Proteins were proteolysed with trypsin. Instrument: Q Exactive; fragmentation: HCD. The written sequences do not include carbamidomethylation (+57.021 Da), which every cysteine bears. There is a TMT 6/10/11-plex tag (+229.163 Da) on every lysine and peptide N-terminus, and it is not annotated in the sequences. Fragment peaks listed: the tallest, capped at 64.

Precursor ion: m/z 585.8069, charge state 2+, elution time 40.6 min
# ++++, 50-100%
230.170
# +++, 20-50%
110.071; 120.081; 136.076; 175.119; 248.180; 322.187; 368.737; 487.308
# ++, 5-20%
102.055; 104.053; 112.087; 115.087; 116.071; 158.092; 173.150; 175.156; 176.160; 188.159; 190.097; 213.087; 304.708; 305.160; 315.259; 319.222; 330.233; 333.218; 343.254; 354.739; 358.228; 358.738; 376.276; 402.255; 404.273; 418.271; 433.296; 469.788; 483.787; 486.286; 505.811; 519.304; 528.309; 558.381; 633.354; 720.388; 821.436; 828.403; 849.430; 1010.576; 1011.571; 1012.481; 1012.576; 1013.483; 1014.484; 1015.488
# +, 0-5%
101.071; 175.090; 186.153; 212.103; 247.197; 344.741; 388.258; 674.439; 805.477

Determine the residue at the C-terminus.
Arginine, written R.

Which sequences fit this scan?
1. QQFSEFR	99%

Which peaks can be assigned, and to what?
230.170 is cleaved tag | 120.081 is F immonium | 322.187 is y(2) | 175.119 is y(1) | 849.430 is b(5) | 158.092 is y(1)-NH3 | 358.228 is b(1) | 486.286 is b(2) | 102.055 is E immonium | 720.388 is b(4) | 305.160 is y(2)-NH3 | 112.087 is R-NH3 immonium | 633.354 is b(3) | 330.233 is a(1) | 821.436 is a(5) | 101.071 is Q immonium

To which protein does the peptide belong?
Calumenin a (calua, A0A669DHV1), residues 241 to 247.

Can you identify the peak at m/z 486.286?
The peak at m/z 486.286 is b(2): the first 2 residues (QQ), charge 1+.

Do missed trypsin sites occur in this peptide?
No, none.